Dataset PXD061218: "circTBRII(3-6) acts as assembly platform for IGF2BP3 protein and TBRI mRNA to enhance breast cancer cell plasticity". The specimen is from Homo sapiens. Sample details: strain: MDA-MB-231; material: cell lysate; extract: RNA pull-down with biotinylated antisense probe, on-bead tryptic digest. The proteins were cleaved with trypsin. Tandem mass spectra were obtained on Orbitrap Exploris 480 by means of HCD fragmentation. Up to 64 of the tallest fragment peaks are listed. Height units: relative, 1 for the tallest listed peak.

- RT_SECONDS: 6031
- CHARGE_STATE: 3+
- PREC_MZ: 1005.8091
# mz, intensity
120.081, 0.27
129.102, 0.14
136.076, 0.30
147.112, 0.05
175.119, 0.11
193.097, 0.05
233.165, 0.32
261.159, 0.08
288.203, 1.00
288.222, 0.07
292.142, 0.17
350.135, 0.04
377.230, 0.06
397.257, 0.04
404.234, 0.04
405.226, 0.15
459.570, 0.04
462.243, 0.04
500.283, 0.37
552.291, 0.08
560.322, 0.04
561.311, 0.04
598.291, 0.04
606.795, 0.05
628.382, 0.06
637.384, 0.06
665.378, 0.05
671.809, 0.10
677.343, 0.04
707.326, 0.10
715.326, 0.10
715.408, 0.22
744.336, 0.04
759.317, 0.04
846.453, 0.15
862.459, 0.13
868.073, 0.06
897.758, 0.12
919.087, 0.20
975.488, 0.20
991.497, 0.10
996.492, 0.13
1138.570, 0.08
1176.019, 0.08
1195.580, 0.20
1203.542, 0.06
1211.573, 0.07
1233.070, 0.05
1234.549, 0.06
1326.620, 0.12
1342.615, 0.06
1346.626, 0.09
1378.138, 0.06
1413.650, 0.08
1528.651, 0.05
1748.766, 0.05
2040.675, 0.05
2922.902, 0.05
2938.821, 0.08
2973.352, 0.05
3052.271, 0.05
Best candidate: FLPGHLGM(+15.99)GLVEGYDSMGYEMSKPDLR (0.95)
Modified residues: oxidation on M8
Chemical formula: C133H203N33O41S3
Monoisotopic mass: 3014.3976 Da
Error: +2.6 ppm
Explained intensity: 70%
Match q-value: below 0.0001
Neutral mass: 3014.405 Da
Stretches of unproven order: F1-L2, P3-H5, G7-E12, G13-D15, P24-D25
Ion assignments:
120.081 F immonium
136.076 Y immonium
175.119 y(1)
233.165 a(2)
261.159 b(2)
288.203 y(2)
292.142 int. PGH
350.135 int. EGY
405.226 int. LPGH
462.243 int. PGHLG
500.283 y(4)
552.291 b(5)
598.291 y(10)²⁺
628.382 y(5)
637.384 a(6)
665.378 b(6)
707.326 y(12)²⁺
715.408 y(6)
846.453 y(7)
862.459 b(9)-CH4SO
919.087 y(25)³⁺
975.488 y(8)
1138.570 y(9)
1176.019 y(21)²⁺
1195.580 y(10)
1326.620 y(11)
1378.138 y(25)²⁺
1413.650 y(12)
1748.766 y(15)